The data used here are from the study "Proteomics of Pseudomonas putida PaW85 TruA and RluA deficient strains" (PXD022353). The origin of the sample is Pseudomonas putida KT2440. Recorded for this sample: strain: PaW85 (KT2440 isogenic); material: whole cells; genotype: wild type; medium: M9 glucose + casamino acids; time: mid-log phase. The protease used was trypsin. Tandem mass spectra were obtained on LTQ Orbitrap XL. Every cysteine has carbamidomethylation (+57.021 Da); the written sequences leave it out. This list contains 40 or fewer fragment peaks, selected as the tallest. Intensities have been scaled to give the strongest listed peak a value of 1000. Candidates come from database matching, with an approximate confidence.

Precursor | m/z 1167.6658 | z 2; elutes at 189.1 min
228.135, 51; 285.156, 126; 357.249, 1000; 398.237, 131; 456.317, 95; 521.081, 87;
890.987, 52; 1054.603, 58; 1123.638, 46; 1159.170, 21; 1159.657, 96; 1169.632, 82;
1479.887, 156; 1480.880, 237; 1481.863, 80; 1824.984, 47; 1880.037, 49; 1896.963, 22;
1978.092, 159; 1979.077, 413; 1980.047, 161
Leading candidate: NLGLLSEQPVKTAEGLEVVPLK
Reliability: highly likely
PTMs: none
Molecular formula: C105H180N26O33
Theoretical neutral mass: 2333.3206 Da
Mass error: -1.5 ppm
Intensity explained: 64%
Species: Pseudomonas putida
Residues whose order the peaks leave open: N1-L2, L5-Q8, P9-T12, A13-V18, P20-K22
Peak assignments:
228.135, 51 [b2]; 285.156, 126 [b3]; 357.249, 1000 [y3]; 398.237, 131 [b4]; 456.317, 95 [y4]; 521.081, 87 [n/a];
890.987, 52 [n/a]; 1054.603, 58 [y10]; 1123.638, 46 [n/a]; 1159.170, 21 [precursor-NH3++]; 1159.657, 96 [n/a]; 1169.632, 82 [n/a];
1479.887, 156 [y14]; 1480.880, 237 [y14 iso1]; 1481.863, 80 [n/a]; 1824.984, 47 [n/a]; 1880.037, 49 [n/a]; 1896.963, 22 [n/a];
1978.092, 159 [b19]; 1979.077, 413 [n/a]; 1980.047, 161 [n/a]